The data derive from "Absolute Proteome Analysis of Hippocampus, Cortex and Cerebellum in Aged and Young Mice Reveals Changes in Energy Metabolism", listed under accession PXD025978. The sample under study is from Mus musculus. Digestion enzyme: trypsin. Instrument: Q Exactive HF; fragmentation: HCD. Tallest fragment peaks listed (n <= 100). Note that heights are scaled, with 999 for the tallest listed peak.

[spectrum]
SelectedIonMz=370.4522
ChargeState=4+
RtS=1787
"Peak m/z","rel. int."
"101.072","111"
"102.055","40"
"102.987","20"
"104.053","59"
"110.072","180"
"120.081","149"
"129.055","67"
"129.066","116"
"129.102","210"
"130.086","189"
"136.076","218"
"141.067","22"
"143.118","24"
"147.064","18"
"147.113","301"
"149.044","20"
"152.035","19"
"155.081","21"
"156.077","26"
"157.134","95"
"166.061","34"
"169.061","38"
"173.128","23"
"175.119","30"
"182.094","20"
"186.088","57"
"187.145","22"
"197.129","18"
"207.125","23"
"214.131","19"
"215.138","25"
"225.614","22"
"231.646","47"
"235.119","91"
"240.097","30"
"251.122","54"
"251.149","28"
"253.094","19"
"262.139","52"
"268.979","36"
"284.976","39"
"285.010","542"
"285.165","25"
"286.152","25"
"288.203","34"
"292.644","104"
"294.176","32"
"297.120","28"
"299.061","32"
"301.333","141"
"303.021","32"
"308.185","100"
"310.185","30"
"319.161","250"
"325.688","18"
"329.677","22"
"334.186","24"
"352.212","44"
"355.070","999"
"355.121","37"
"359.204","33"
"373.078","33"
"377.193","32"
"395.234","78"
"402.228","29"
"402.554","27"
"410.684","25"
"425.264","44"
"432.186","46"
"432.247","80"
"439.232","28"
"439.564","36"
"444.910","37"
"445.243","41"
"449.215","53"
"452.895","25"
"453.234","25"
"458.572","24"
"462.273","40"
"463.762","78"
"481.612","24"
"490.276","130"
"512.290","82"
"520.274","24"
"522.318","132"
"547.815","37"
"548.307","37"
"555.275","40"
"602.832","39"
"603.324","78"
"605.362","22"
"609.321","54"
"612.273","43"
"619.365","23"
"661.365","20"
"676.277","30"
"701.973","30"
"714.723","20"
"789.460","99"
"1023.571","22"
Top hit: AGQQAPHPREIFK
Estimated probability: 99%
Chemical formula: C66H103N21O18
Mass error: +0.5 ppm
Protein match: Drebrin-like protein (Dbnl, Q62418)
Position in protein: 258-270
Precursor neutral mass: 1477.780 Da
Fragment annotation: 147.11 is y1+; 294.18 is y2+; 789.46 is y6+; 395.23 is y6++; 463.76 is y7++; 1023.57 is y8+; 512.29 is y8++; 547.82 is y9++; 129.07 is b2+; 129.10 is y1-H2O+; 130.09 is y1-NH3+; 602.83 is y10-H2O++; 603.32 is y10-NH3++; 240.10 is b3-NH3+; 101.07 is a2+; 102.06 is immonium E; 110.07 is immonium H; 120.08 is immonium F